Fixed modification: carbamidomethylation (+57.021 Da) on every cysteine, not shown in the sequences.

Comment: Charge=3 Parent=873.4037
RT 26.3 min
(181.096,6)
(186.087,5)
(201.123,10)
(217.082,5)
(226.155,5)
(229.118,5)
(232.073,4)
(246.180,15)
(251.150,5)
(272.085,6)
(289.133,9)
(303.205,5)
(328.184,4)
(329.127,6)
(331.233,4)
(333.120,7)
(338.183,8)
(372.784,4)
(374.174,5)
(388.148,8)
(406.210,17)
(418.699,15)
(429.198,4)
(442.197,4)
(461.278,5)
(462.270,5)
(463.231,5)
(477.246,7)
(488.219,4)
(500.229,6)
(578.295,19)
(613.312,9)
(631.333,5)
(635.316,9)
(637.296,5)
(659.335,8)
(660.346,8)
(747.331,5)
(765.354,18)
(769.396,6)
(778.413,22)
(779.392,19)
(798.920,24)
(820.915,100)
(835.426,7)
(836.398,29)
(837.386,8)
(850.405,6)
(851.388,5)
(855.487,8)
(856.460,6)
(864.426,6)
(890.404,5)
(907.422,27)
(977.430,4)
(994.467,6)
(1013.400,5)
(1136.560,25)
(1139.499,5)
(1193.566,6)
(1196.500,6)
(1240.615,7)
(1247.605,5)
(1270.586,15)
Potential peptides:
1. (+43.01)-KGGSYTQAASSDSAQGSDVSLTACKV (confidence 0.40)
2. anything else (confidence 0.60)
Assignments: y2 246.18, y3 406.21, y4 477.25, y5 578.30, y7 778.41, y11 1136.56, b6 637.30, b7 765.35, b8 836.40, b8++ 418.70, b9 907.42, b10 994.47, b12 1196.50, y12-NH3 1247.61, y13-H2O++ 659.34, b7-H2O 747.33, b7-H2O++ 374.17, b9-NH3 890.40, b10-NH3 977.43, int TAC 333.12, int QGSD 388.15

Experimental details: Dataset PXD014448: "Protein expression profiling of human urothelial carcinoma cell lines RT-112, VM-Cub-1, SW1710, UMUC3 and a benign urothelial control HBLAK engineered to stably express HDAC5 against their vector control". The sample was prepared from Homo sapiens. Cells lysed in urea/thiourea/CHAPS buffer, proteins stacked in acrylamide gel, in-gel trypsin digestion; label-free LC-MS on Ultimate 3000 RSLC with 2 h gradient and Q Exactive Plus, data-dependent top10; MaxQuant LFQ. Recorded for this sample: strain: SW1710; material: cultured cells; genotype: HDAC5 overexpression (lentiviral); health: urothelial carcinoma; medium: DMEM GlutaMAX with 10% fetal calf serum. Digest: trypsin. MS/MS fragmentation: HCD.